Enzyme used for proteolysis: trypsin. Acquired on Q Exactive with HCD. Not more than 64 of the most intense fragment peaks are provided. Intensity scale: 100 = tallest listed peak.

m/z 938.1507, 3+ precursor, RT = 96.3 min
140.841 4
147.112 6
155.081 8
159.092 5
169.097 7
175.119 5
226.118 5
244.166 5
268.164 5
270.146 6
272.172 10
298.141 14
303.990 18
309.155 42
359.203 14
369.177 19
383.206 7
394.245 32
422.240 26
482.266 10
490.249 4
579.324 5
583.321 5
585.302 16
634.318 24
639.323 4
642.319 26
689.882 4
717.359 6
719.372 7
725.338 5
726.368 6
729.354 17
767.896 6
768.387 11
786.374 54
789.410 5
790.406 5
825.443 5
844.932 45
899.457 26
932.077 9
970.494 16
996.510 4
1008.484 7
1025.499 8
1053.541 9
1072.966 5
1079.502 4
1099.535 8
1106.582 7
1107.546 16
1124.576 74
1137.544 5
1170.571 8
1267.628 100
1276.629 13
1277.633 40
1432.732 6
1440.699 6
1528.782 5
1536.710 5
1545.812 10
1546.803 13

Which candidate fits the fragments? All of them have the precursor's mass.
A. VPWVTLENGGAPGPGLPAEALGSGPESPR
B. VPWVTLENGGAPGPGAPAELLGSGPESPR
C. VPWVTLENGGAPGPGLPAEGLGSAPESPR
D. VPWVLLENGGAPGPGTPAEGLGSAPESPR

(A)
Compare the matched b and y ions: 24 for A, 18 for B, 20 for C and 11 for D.

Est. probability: 0.99
Matched peaks: 155.081: PG internal | 159.092: W immonium | 169.097: AP internal | 175.119: y1 | 226.118: GAP internal | 268.164: PGL internal | 272.172: y2 | 298.141: PAE internal | 309.155: PGPG internal | 359.203: y3 | 369.177: PAEA internal | 383.206: b3 | 422.240: PGPGL internal | 583.321: b5 | 585.302: y5 | 634.318: y13^2+ | 642.319: y6 | 719.372: y15^2+ | 729.354: y7 | 767.896: y16^2+ | 786.374: y8 | 825.443: b7 | 844.932: y18^2+ | 899.457: y9 | 970.494: y10 | 996.510: b9 | 1053.541: b10 | 1099.535: y11 | 1107.546: b11-NH3 | 1124.576: b11 | 1170.571: y12 | 1267.628: y13 | 1432.732: b15 | 1528.782: b16-NH3 | 1545.812: b16 | 1546.803: b16 13C